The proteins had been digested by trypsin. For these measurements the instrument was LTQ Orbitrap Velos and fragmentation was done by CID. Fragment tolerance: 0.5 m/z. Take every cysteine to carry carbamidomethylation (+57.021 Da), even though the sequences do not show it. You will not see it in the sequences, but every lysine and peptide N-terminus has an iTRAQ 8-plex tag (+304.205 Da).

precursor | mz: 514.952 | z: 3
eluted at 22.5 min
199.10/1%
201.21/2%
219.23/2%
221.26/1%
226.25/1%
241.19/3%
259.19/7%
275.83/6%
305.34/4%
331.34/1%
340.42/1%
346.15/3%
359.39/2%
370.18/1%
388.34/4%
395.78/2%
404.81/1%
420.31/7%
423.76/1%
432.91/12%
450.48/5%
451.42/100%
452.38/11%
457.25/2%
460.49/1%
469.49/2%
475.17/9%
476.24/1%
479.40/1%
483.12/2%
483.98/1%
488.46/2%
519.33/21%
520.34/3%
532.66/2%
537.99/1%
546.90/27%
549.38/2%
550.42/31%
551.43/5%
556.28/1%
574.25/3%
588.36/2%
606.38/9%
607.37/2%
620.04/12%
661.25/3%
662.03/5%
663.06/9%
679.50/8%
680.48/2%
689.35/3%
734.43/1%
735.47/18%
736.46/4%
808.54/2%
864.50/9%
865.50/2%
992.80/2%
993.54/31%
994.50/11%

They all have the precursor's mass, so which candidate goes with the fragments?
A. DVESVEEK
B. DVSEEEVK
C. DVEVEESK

The peptide is DVSEEEVK (B).

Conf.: 99%
Annotated peaks: 275.83 y2++ | 359.39 b4-H2O++ | 395.78 y4-H2O++ | 420.31 b1 | 432.91 b5++ | 451.42 y1 | 452.38 y1 isotope | 488.46 b6-H2O++ | 519.33 b2 | 520.34 b2 isotope | 546.90 b7++ | 550.42 y2 | 551.43 y2 isotope | 606.38 b3 | 607.37 b3 isotope | 679.50 y3 | 680.48 y3 isotope | 735.47 b4 | 736.46 b4 isotope | 808.54 y4 | 864.50 b5 | 865.50 b5 isotope | 993.54 b6 | 994.50 b6 isotope